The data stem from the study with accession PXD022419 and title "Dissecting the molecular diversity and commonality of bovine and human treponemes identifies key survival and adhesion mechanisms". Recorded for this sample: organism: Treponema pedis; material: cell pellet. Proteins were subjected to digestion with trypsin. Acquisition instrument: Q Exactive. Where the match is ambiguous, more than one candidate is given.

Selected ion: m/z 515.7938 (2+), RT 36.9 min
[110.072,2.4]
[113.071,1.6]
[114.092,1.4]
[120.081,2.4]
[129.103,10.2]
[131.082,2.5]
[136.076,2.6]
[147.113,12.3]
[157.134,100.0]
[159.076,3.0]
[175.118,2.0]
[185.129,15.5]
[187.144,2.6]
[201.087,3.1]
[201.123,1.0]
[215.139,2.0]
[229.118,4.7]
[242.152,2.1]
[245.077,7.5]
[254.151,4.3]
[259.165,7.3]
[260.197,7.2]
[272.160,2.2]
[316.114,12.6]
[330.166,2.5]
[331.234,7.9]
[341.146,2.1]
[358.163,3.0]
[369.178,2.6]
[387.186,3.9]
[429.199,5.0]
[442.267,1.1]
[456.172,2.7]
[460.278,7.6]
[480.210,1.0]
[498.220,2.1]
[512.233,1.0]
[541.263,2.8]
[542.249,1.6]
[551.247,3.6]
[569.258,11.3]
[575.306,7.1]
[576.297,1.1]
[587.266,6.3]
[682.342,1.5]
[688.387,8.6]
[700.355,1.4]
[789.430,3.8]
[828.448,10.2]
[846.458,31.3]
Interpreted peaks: {"129.103": "y1-18", "131.082": "GT-28 internal", "147.113": "y1", "157.134": "a2", "159.076": "GT internal", "185.129": "b2", "187.144": "TL-28 internal", "201.087": "EA internal", "201.123": "LD-28 internal", "215.139": "TL internal", "229.118": "LD internal", "242.152": "b3", "245.077": "DE internal", "254.151": "IGT-18 internal", "260.197": "y2", "272.160": "IGT internal", "316.114": "DEA internal", "330.166": "TLD internal", "331.234": "y3", "358.163": "LDE internal", "387.186": "GTLD internal", "429.199": "LDEA internal", "442.267": "y4-18", "460.278": "y4", "575.306": "y5", "682.342": "b7-18", "688.387": "y6", "700.355": "b7", "789.430": "y7", "828.448": "y8-18", "846.458": "y8"}
Likeliest peptide: AIGTLDEAIK
Est. probability: 35%
Other candidates: AIGTIDEAIK 35%; AIGTIDEALK 15%; AIGTLDEALK 15%
These differ only by I and L, which have the same mass.
Precursor neutral mass: 1029.573 Da